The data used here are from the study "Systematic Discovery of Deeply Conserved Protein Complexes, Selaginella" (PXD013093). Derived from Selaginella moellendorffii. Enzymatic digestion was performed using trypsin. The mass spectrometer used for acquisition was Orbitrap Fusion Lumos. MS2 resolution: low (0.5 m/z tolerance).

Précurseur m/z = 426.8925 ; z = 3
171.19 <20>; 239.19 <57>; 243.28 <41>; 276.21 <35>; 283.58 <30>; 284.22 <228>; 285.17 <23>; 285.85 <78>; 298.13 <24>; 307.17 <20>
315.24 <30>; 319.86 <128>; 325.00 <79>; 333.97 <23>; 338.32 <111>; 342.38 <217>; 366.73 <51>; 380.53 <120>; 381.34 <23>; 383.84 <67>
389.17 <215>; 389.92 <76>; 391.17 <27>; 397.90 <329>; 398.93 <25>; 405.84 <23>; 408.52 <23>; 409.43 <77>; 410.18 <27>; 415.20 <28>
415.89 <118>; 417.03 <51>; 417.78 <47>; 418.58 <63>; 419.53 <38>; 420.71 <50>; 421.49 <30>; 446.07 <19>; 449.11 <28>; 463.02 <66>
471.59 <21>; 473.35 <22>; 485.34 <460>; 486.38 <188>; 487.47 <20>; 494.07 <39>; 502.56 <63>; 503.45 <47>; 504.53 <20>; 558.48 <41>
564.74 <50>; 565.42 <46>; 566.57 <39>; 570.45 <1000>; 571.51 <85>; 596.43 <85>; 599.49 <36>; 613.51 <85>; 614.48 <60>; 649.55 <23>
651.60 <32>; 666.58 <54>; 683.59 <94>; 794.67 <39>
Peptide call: FKINYQFYR - 0.99
Mods: none
Chemical formula: C63H87N15O14
Theoretical neutral mass: 1277.6557 Da
Error: -0.0 ppm
Explained intensity: 25%
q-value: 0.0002
Neutral mass: 1277.656 Da
Stretches of unproven order: F1-K2, I3-Y5, Y8-R9
Assignments: 338.32: y2 | 485.34: y3 | 613.51: y4 | 276.21: b2 | 666.58: b5 | 397.90: b6(2+) | 596.43: y4-NH3 | 486.38: y3+i